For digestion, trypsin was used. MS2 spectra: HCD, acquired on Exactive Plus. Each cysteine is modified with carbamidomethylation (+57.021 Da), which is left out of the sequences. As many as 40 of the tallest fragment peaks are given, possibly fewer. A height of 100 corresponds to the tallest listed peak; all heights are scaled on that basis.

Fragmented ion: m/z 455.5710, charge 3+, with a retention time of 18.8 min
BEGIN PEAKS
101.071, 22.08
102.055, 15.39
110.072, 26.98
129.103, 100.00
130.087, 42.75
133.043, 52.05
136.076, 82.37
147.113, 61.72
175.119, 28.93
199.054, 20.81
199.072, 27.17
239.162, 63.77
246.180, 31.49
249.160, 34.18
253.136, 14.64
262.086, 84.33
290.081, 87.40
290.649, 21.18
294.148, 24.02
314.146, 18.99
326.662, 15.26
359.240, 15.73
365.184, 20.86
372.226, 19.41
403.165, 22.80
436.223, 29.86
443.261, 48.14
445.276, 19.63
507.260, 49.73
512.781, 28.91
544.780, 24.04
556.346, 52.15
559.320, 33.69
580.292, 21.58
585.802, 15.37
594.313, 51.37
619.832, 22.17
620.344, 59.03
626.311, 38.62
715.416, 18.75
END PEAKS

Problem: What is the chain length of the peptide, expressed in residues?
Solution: 11 residues long.

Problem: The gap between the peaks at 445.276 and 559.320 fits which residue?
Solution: The step is 114.044; asparagine (N) has residue mass 114.043 and matches it.

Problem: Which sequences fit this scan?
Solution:
  LYRM(+15.99)PENAQVK (very strong, 99%)

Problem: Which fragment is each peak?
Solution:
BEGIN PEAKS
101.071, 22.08 imm Q
102.055, 15.39 imm E
110.072, 26.98 n/a
129.103, 100.00 y(1)-18
130.087, 42.75 y(1)-17
133.043, 52.05 n/a
136.076, 82.37 imm Y
147.113, 61.72 y(1)
175.119, 28.93 n/a
199.054, 20.81 n/a
199.072, 27.17 n/a
239.162, 63.77 n/a
246.180, 31.49 y(2)
249.160, 34.18 a(2)
253.136, 14.64 n/a
262.086, 84.33 n/a
290.081, 87.40 n/a
290.649, 21.18 b(4)(2+)
294.148, 24.02 n/a
314.146, 18.99 int(NAQ)
326.662, 15.26 n/a
359.240, 15.73 n/a
365.184, 20.86 n/a
372.226, 19.41 n/a
403.165, 22.80 n/a
436.223, 29.86 n/a
443.261, 48.14 n/a
445.276, 19.63 y(4)
507.260, 49.73 n/a
512.781, 28.91 y(9)-64(2+)
544.780, 24.04 y(9)(2+)
556.346, 52.15 n/a
559.320, 33.69 y(5)
580.292, 21.58 b(4)
585.802, 15.37 n/a
594.313, 51.37 y(10)-64(2+)
619.832, 22.17 n/a
620.344, 59.03 n/a
626.311, 38.62 y(10)(2+)
715.416, 18.75 n/a
END PEAKS